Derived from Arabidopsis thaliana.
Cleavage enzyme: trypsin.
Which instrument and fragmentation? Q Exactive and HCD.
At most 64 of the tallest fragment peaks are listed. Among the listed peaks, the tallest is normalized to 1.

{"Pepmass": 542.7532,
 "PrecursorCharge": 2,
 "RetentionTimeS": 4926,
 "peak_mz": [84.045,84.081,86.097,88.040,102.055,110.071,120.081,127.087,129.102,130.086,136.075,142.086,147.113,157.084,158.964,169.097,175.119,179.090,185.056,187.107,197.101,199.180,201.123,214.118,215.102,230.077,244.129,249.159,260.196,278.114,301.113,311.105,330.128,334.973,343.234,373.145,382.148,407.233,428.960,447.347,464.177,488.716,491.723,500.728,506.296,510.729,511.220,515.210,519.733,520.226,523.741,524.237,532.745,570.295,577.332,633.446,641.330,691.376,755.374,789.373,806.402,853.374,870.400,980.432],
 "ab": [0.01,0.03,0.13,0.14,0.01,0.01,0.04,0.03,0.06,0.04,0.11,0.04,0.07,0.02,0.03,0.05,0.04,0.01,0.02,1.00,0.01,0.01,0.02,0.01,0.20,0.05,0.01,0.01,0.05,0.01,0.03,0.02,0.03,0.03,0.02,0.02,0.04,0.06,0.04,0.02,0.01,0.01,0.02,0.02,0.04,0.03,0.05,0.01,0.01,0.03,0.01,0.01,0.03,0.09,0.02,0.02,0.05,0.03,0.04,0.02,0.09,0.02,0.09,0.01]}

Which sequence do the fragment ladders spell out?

The precursor appears at m/z 542.7532 with charge 2+; its neutral mass is 1083.492 Da.

y ladder from the C-terminus, baseline water + proton = 19.018:
y1 147.113: +128.095 = K
y2 260.196: +113.083 = L/I
y3 407.233: +147.037 = M(+15.99)
y4 570.295: +163.062 = Y
y5 641.330: +71.035 = A
y6 755.374: +114.044 = N
y7 870.400: +115.026 = D
Whole peptide (MH+) minus the last y ion: 214.10 = a gap consistent with D + V

b ladder (N-terminus first), start = proton (1.007):
b2 215.102: +214.095 = a gap consistent with D + V
b3 330.128: +115.026 = D
b5 515.210: +185.082 = a gap consistent with A + N, or G + Q

Together the steps give {214.095}DNAYM(ox)LK, with each open stretch written as its mass. Mass does not tell L from I, so L stands for either.

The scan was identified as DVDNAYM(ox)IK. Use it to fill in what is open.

Gap 214.095 -> DV (214.095)
Calculated mass 1083.491 Da; observed 1083.492 Da.

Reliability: high
Fragment annotation: Imm-K-NH3 (84.08); Imm-L/I (86.10); a(1)+ (88.04); y(1)-H2O+ (129.10); y(1)-NH3+ (130.09); Imm-Y (136.08); y(1)+ (147.11); a(2)+ (187.11); b(2)+ (215.10); internal-DN (230.08); y(2)+ (260.20); internal-DNA (301.11); internal-YM(ox) (311.11); b(3)+ (330.13); y(3)-CH4SO+ (343.23); y(3)+ (407.23); internal-DNAY (464.18); y(4)-CH4SO+ (506.30); b(5)+ (515.21); y(4)+ (570.30); y(5)-CH4SO+ (577.33); y(5)+ (641.33); y(6)-CH4SO+ (691.38); y(6)+ (755.37); y(7)-CH4SO+ (806.40); y(7)-NH3+ (853.37); y(7)+ (870.40)